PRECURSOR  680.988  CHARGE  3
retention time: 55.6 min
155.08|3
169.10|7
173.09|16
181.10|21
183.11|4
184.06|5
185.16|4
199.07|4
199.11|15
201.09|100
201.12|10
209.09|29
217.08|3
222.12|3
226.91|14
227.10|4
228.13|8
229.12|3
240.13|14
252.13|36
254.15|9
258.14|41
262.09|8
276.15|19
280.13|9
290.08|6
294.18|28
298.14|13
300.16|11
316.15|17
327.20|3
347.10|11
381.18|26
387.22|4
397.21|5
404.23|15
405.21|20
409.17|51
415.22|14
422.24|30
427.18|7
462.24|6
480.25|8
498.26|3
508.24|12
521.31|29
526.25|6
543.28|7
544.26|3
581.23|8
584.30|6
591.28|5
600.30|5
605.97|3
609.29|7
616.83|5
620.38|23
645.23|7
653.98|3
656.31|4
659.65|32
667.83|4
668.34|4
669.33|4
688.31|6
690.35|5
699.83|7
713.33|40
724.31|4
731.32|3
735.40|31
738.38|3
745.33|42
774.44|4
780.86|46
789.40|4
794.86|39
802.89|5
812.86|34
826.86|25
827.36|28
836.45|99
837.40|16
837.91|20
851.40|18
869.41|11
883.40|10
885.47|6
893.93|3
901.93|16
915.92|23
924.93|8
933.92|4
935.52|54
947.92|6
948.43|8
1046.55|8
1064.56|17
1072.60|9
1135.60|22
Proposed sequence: (-17.03)-QDM(+15.99)RDLNERFANYIEK
Match confidence: 90%
Alternative assignments: -
Mods: cyclisation to pyroglutamate on the N-terminus and oxidation on M3
Formula: C87H133N25O30S
Calculated mass: 2039.9371 Da
Intensity explained: 16%
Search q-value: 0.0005
Precursor neutral mass: 2039.942 Da
Residues the ladder does not order: Q1-D5, L6-A11
Identified fragments:
- a2, 199.07
- y2-18, 258.14
- y2, 276.15
- b5-64, 581.23
- b5, 645.23
- prec-64(3+), 659.65
- b11(2+), 688.31
- y11-17(2+), 690.35
- b12(2+), 745.33
- b13(2+), 826.86
- b13(2+) 13C, 827.36
- b14(2+), 883.40
- b15(2+), 947.92
- b15(2+) 13C, 948.43

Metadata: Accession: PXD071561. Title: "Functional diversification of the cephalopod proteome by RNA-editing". Material from Doryteuthis pealeii was analysed. The study examines how extensive ADAR-mediated RNA editing in the squid Doryteuthis pealeii diversifies its proteome. Recoded peptides were measured by quantitative proteomics, together with acetylation, ADP-ribosylation and ubiquitin enrichments and matching abundance runs, to assess effects on protein stability, localization, modifications and activity. The protease here was trypsin. Mass spectrometer Orbitrap Exploris 480, fragmentation HCD.